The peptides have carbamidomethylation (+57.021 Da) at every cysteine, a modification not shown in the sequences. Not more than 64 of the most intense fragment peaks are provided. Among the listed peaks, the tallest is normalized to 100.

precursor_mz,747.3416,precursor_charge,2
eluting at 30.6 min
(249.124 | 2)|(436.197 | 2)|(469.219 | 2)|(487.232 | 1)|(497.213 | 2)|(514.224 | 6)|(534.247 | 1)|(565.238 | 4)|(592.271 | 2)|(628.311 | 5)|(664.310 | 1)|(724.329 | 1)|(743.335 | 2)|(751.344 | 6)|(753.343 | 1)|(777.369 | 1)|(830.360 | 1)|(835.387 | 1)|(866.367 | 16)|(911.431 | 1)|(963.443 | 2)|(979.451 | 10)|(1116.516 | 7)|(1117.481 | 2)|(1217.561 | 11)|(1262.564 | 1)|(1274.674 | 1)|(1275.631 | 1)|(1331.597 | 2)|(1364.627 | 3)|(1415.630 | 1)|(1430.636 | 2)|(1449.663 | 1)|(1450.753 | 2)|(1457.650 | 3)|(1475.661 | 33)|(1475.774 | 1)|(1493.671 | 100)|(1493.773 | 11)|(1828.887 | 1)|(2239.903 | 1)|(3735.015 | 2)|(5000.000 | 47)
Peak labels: 1493.671 precursor | 866.367 y7 | 1217.561 y10 | 979.451 y8 | 1116.516 y9 | 751.344 y6 | 628.311 b5 | 565.238 y4 | 1364.627 y11 | 743.335 b6 | 436.197 y3 | 249.124 a2 | 497.213 b4-H2O | 664.310 y5 | 911.431 b8-H2O | 830.360 b7
Proposed sequence: EFTHIDSVETCR
Assignment confidence: confident
Runners-up: none found
Monoisotopic mass: 1492.6616 Da
Backbone bonds with an ion: 9 of 11
Measured neutral mass: 1492.669 Da
Order not shown by the fragments: T10-R12

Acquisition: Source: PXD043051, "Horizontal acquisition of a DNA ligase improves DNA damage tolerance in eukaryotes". Source organism: Adineta vaga. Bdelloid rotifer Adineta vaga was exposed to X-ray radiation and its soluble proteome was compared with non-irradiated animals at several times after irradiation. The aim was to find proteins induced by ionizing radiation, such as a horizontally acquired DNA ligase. Sample details: material: whole animal soluble protein extract. The protein sample was treated with trypsin for digestion. Mass spectrometer: timsTOF Pro.